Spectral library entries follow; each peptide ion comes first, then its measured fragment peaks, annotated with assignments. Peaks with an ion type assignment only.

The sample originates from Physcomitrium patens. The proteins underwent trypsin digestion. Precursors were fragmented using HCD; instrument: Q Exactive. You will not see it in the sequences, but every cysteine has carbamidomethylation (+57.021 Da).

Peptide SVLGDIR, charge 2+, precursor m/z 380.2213
143.12	7	internal LG-CO
159.11	100	a2
171.11	4	internal LG
175.12	15	y1
187.11	22	b2
271.17	5	y2-NH3
286.14	3	internal LGD
288.20	73	y2
403.23	1	y3
460.25	14	y4
556.31	2	y5-NH3
573.34	37	y5
Conf.: 99%

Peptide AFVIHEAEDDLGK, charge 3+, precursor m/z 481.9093
102.06	4	imm(E)
110.07	26	imm(H)
120.08	100	imm(F)
129.10	20	y1-H2O
130.09	7	y1-NH3
147.11	16	y1
191.12	49	a2
204.14	13	y2
219.11	17	b2
229.12	5	internal DL
251.15	15	internal IH
267.11	7	internal HE
317.22	11	y3
350.22	8	internal VIH
507.23	44	y9^2
563.77	10	y10^2
613.30	8	y11^2
686.84	8	y12^2
747.35	11	y7
876.39	11	y8
1013.45	10	y9
Conf.: 99%

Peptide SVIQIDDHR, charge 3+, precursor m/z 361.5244
110.07	8	imm(H)
159.11	100	a2
175.12	22	y1
187.11	14	b2
271.62	3	y4^2
312.18	45	y2
328.16	4	y5^2
383.18	6	y6-H2O^2
383.68	21	y6-NH3^2
427.20	4	y3
542.23	14	y4
655.32	16	y5
783.37	4	y6
Conf.: 99%